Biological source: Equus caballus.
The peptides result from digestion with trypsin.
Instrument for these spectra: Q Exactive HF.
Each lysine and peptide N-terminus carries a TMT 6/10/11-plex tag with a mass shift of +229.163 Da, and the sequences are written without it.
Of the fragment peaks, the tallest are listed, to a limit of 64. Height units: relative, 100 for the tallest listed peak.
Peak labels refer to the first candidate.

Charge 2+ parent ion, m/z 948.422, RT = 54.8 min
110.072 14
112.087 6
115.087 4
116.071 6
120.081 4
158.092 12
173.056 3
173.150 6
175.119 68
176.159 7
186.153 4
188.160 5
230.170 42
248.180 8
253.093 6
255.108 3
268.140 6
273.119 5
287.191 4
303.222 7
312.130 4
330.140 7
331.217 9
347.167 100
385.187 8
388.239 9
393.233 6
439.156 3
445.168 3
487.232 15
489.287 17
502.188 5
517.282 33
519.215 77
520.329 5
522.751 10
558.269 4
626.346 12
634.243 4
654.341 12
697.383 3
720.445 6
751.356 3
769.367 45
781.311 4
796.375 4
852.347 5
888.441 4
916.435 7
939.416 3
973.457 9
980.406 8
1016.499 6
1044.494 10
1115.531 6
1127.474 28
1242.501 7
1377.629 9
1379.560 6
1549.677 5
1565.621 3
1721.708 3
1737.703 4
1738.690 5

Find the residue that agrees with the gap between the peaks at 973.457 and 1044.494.
The gap comes to 71.037. The residue that fits is alanine (A), residue mass 71.037.

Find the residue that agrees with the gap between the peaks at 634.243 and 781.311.
They sit 147.068 apart, and that matches phenylalanine (F) (residue mass 147.068).

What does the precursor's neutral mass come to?
In daltons, 1894.829, from (m/z − 1.00728) × 2.

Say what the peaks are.
175.119 [y1]; 347.167 [y3]; 519.215 [y5]; 634.243 [y6]; 781.311 [y7]; 852.347 [y8]; 980.406 [y10]; 1127.474 [y11]; 1242.501 [y12]; 1379.560 [y13]; 1565.621 [y15]; 331.217 [b1]; 388.239 [b2]; 517.282 [b3]; 654.341 [b4]; 769.367 [b5]; 916.435 [b6]; 973.457 [b7]; 1044.494 [b8]; 522.751 [b8++]; 1115.531 [b9]; 558.269 [b9++]; 1377.629 [b11]; 1549.677 [b13]; 1721.708 [b15]; 158.092 [y1-NH3]; 273.119 [y2-NH3]; 330.140 [y3-NH3]; 445.168 [y4-NH3]; 502.188 [y5-NH3]; 751.356 [b5-H2O]; 303.222 [a1]; 489.287 [a3]; 626.346 [a4]; 888.441 [a6]; 1016.499 [a8]; 939.416 [prec-H2O++]; 173.056 [int(DG)]; 253.093 [int(HD)]; 439.156 [int(GEHD)]; 110.072 [imm(H)]; 112.087 [imm(R-NH3)]; 120.081 [imm(F)]; 230.170 [whole tag]

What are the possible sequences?
TGEHDFGAAFDGDGDR, secure, 99%

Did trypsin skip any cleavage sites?
It has none.

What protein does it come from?
Phosphoglucomutase-1 (PGM1, F6X8Q2), residues 278 to 293.